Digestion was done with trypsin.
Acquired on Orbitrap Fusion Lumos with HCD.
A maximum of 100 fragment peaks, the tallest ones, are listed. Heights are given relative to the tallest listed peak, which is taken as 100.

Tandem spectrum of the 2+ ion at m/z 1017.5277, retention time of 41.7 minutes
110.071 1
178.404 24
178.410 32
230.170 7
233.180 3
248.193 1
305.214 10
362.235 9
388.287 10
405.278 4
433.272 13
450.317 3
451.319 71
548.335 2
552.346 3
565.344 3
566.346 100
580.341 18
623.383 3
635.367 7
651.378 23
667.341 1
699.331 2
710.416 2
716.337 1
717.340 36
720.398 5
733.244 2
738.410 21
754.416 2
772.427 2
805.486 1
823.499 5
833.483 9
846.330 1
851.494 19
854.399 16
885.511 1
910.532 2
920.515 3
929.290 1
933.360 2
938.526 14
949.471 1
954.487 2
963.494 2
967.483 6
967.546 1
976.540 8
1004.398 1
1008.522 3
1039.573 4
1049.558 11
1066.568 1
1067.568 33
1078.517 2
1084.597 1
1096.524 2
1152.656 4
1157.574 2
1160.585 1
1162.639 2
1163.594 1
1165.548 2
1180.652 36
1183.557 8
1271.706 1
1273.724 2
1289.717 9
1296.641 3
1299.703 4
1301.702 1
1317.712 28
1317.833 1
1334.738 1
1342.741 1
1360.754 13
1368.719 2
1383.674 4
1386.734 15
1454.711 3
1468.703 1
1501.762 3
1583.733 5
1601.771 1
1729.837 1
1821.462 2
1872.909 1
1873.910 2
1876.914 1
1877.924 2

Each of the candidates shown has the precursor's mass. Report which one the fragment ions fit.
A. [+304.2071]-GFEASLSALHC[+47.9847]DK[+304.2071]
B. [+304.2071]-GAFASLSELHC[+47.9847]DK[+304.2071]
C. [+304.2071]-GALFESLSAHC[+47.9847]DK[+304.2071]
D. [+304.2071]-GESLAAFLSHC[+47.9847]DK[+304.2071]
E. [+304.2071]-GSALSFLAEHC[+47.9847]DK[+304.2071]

B, which is [+304.2071]-GAFASLSELHC[+47.9847]DK[+304.2071].

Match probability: 0.90
Peak identities:
- imm. H, 110.071
- whole tag, 305.214
- b1, 362.235
- a2, 405.278
- b2, 433.272
- y1, 451.319
- y2-H2O, 548.335
- a3, 552.346
- y2, 566.346
- b3, 580.341
- a4, 623.383
- b4, 651.378
- y3-H2O, 699.331
- a5, 710.416
- y3, 717.340
- b5-H2O, 720.398
- b5, 738.410
- a6, 823.499
- b6-H2O, 833.483
- b6, 851.494
- y4, 854.399
- a7, 910.532
- b7-H2O, 920.515
- b7, 938.526
- y5-H2O, 949.471
- y5, 967.483
- prec-H2O++, 1008.522
- a8, 1039.573
- b8-H2O, 1049.558
- b8, 1067.568
- y6-H2O, 1078.517
- y6, 1096.524
- a9, 1152.656
- b9-H2O, 1162.639
- y7-H2O, 1165.548
- b9, 1180.652
- y7, 1183.557
- a10, 1289.717
- y8, 1296.641
- b10-H2O, 1299.703
- b10, 1317.712
- y9, 1383.674
- y10, 1454.711
- b11, 1468.703
- b12, 1583.733
- y11, 1601.771